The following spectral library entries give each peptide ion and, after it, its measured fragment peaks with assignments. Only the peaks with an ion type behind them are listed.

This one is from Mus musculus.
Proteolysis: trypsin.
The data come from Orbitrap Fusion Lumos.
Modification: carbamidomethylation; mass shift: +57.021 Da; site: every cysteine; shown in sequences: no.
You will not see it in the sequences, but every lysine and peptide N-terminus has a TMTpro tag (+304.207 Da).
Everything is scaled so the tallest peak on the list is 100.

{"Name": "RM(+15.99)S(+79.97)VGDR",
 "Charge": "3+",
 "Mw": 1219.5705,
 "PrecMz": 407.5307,
 "mz": [112.09, 158.09, 175.12, 231.16, 305.21, 330.14, 347.17, 446.24, 515.26, 948.48],
 "rel_int": [22, 20, 100, 31, 15, 14, 51, 28, 32, 10],
 "label": ["imm(R-NH3)", "y1-NH3", "y1", "b1^2", "cleaved tag", "y3-NH3", "y3", "y4", "y5-H3PO4", "b6-H3PO4"]}
Certainty: 99%

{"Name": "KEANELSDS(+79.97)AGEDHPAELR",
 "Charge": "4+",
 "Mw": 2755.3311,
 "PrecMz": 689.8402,
 "mz": [110.07, 175.12, 288.20, 305.21, 488.28, 585.34, 722.39, 837.42, 866.56, 1023.48, 1051.64, 1094.52, 1152.69, 1163.54, 1180.68, 1278.57, 1293.77, 1365.60, 1380.80, 1495.82, 1564.84, 1635.88, 1692.90, 1821.95, 1936.97, 2074.03, 2371.16],
 "rel_int": [23, 12, 28, 8, 9, 100, 47, 9, 8, 19, 21, 9, 8, 13, 51, 13, 29, 25, 12, 12, 11, 8, 9, 9, 35, 8, 8],
 "label": ["imm(H)", "y1", "y2", "cleaved tag", "y4", "y5", "y6", "y7", "b2", "y9", "b4", "y10", "a5", "y11-H3PO4", "b5", "y12-H3PO4", "b6", "y13-H3PO4", "b7", "b8", "b9-H3PO4", "b10-H3PO4", "b11-H3PO4", "b12-H3PO4", "b13-H3PO4", "b14-H3PO4", "b17-H3PO4"]}
Certainty: 99%

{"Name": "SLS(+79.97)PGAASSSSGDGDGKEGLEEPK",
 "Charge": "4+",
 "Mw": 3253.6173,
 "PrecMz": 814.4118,
 "mz": [305.21, 392.25, 451.32, 505.33, 548.37, 574.35, 619.37, 659.40, 671.40, 672.33, 677.41, 728.43, 788.45, 799.46, 806.46, 826.40, 870.50, 897.44, 957.53, 968.48, 976.56, 1105.60, 1594.93, 1766.97, 1882.00, 1939.02, 2026.05, 2113.09, 2181.10, 2200.12, 2287.15],
 "rel_int": [10, 8, 25, 8, 100, 52, 4, 10, 20, 7, 8, 73, 4, 66, 11, 34, 31, 19, 9, 5, 8, 5, 19, 15, 5, 12, 12, 10, 4, 6, 6],
 "label": ["cleaved tag", "b1", "y1", "b2", "y2", "b3-H3PO4", "int(GKE)", "y3-H2O", "b4-H3PO4", "b3", "y3", "b5-H3PO4", "y4-H2O", "b6-H3PO4", "y4", "b5", "b7-H3PO4", "b6", "b8-H3PO4", "b7", "y6", "y7", "y9", "y11", "y12", "y13", "y14", "y15", "b18-H3PO4", "y16", "y17"]}
Certainty: 99%